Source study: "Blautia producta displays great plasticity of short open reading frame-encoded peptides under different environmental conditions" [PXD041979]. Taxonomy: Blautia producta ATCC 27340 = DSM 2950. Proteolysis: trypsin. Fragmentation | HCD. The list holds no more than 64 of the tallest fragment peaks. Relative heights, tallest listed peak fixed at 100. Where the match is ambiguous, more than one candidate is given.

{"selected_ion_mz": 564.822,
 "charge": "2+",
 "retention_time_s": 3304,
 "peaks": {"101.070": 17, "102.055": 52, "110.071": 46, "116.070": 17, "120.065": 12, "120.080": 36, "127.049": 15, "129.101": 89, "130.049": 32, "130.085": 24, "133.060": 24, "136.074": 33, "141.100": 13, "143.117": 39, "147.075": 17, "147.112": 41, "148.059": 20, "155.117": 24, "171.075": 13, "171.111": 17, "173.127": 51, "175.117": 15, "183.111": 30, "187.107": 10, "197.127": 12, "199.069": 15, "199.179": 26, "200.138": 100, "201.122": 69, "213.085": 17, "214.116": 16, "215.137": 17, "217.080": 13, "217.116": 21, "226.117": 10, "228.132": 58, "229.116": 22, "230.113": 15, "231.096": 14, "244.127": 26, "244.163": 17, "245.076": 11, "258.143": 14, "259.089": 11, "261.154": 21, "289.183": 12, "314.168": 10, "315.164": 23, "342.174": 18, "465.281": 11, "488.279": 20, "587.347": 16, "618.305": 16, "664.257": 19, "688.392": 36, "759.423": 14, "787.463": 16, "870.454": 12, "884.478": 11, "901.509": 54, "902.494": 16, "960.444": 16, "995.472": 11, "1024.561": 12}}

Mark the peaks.
* 147.112 = y1
* 261.154 = y2
* 488.279 = y4
* 587.347 = y5
* 688.392 = y6
* 787.463 = y7
* 901.509 = y8
* 228.132 = b2
* 342.174 = b3
* 129.101 = y1-H2O
* 130.085 = y1-NH3
* 244.127 = y2-NH3
* 884.478 = y8-NH3
* 200.138 = a2
* 315.164 = int. NVT

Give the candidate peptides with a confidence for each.
NLNVTVNINK
Conf.: 99%
Competing matches: none

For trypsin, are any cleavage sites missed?
Missed sites: 0.